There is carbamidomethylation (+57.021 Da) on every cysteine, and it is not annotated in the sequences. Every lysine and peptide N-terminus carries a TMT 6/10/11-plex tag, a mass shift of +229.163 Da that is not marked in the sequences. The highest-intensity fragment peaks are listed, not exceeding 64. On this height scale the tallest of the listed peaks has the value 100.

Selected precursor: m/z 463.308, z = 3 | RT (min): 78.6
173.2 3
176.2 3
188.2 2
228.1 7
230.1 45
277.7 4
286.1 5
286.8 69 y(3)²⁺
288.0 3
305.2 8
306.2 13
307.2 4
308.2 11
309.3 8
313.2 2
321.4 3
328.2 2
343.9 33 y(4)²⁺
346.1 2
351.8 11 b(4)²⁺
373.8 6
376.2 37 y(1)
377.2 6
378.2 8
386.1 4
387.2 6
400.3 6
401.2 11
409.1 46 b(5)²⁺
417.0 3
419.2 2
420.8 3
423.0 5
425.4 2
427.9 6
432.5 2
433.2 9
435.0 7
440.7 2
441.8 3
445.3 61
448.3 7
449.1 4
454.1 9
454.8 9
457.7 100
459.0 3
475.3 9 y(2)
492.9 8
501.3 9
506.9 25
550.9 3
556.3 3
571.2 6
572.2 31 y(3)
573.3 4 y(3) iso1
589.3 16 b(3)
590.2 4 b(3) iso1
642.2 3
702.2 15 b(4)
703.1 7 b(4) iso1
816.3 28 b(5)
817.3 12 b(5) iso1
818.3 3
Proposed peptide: FLVLNPVK, probability 99%
Modified residues: only the fixed ones | Molecular formula: C62[13C]8H116N12[15N]2O14 | Theoretical neutral mass: 1386.9005 Da | Source protein: MAP/microtubule affinity-regulating kinase 3 (Mark3, Q03141) | Protein positions: 287-294 | Taxon: Mus musculus | Residues the ladder does not order: F1-V3

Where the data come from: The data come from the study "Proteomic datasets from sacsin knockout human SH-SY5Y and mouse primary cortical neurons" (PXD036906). organism=Mus musculus. The proteins had been digested by trypsin. Ion dissociation was performed by CID. The fragment scans are low resolution (about ±0.5 m/z).